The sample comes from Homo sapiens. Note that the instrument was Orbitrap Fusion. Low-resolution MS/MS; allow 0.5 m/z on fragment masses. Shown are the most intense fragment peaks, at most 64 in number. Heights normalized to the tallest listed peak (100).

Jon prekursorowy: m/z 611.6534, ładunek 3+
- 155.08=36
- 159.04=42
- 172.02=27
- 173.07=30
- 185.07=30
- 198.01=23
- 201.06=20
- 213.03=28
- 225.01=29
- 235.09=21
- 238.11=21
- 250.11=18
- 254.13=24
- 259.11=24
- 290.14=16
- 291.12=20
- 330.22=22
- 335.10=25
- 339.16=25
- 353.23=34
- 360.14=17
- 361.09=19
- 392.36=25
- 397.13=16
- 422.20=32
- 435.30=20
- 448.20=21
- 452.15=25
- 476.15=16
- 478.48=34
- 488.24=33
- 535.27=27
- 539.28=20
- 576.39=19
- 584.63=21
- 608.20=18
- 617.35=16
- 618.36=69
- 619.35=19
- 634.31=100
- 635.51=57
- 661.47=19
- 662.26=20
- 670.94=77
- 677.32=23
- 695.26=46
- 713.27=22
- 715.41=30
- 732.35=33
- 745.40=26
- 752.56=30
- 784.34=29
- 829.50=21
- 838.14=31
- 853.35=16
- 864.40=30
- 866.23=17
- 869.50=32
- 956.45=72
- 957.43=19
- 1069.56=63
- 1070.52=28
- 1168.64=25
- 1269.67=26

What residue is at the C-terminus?
K (lysine).

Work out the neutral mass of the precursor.
The calculation (m/z − 1.00728) × 3 returns 1831.938 Da.

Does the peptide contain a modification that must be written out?
Yes, this peptide carries a heavy SILAC label on K16 and a heavy SILAC label on K17.

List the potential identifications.
1) ASGNYATVISHNPETK(+8)K(+8): 99%

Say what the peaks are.
y(1) at 155.08, b(2) at 159.04, b(3)-H2O at 198.01, y(2) at 291.12, b(4) at 330.22, y(3) at 392.36, y(7)^2 at 435.30, b(5)-NH3 at 476.15, y(8)^2 at 478.48, y(9)^2 at 535.27, b(12)^2 at 608.20, y(5) at 618.36, y(5)+i at 619.35, y(12)^2 at 670.94, y(6)-NH3 at 715.41, y(6) at 732.35, y(13)^2 at 752.56, y(15)^2 at 838.14, y(7) at 869.50, y(8) at 956.45, y(8)+i at 957.43, y(9) at 1069.56, y(9)+i at 1070.52, y(10) at 1168.64, y(11) at 1269.67

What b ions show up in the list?
b2, b4 and b12.

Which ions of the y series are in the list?
y1, y2, y3, y5, y6, y7, y8, y9, y10, y11, y12, y13 and y15.

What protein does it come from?
Large ribosomal subunit protein uL2 (RPL8, P62917), residues 129 to 145.

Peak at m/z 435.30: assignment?
The ion observed at m/z 435.30 is y(7)^2. It represents the last 7 residues (HNPETKK), charge 2+.